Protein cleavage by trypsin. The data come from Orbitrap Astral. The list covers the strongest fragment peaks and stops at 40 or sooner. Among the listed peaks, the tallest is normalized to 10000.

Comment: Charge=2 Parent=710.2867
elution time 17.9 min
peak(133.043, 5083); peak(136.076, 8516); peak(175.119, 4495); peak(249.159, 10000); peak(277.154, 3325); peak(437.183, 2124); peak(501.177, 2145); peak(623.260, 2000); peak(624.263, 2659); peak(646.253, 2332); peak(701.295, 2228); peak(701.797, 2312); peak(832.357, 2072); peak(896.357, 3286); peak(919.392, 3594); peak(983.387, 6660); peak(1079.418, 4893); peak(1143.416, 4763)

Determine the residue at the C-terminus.
Arginine (R)

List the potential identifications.
IYC(cam)SSADWM(ox)DR
Assignment confidence: 0.98

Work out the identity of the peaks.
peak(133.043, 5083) immonium C(cam); peak(136.076, 8516) immonium Y; peak(175.119, 4495) y1; peak(249.159, 10000) a2; peak(277.154, 3325) b2; peak(437.183, 2124) b3; peak(501.177, 2145) unknown; peak(623.260, 2000) y4; peak(624.263, 2659) unknown; peak(646.253, 2332) unknown; peak(701.295, 2228) unknown; peak(701.797, 2312) unknown; peak(832.357, 2072) y7-64; peak(896.357, 3286) y7; peak(919.392, 3594) y8-64; peak(983.387, 6660) b8; peak(1079.418, 4893) y9-64; peak(1143.416, 4763) y9